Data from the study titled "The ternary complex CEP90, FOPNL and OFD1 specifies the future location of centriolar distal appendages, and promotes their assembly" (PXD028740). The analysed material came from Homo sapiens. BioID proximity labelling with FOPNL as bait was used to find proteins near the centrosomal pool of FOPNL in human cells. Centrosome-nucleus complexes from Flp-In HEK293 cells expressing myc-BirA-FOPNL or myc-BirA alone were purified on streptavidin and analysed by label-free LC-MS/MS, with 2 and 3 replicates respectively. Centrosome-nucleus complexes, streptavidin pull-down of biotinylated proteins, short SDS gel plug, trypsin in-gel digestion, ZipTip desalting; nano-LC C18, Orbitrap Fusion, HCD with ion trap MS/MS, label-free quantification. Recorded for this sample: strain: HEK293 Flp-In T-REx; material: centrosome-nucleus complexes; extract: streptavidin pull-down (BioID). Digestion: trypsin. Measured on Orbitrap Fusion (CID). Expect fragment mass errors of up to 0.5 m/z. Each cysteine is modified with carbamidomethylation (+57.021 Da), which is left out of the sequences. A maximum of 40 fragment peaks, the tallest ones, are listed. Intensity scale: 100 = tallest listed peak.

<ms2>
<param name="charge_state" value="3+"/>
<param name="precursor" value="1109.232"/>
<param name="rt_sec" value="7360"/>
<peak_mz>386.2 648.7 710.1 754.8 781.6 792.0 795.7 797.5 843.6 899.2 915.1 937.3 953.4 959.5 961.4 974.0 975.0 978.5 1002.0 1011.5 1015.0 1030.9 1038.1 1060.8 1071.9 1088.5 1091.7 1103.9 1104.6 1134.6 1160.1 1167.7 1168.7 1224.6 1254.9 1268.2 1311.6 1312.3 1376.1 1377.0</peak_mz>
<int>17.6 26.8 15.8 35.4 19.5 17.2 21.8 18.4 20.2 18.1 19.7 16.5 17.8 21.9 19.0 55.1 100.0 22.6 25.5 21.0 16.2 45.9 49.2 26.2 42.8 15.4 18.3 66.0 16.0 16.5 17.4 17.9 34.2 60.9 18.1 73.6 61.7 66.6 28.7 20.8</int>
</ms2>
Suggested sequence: NTEGSSESSEEELPLTQVIKPPLIFVDPNR
Confidence in the match: fairly high
Calculated monoisotopic mass: 3324.6725 Da; Explained intensity: 39%; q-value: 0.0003; From protein: Isoform 4 of Treacle protein (TCOF1, Q13428-4); Protein positions: 973-1002; Organism: Homo sapiens; Order taken from the database: N1-S6, P14-L15, T16-Q17, P21-D27, P28-R30
Ions assigned:
- y3, 386.2
- y10, 1167.7
- y11++, 648.7
- y13++, 754.8
- y17++, 974.0
- y18++, 1030.9
- y20++, 1160.1
- y21++, 1224.6
- y22++, 1268.2
- y23++, 1311.6
- y24++, 1376.1
- b15++, 795.7
- b18++, 959.5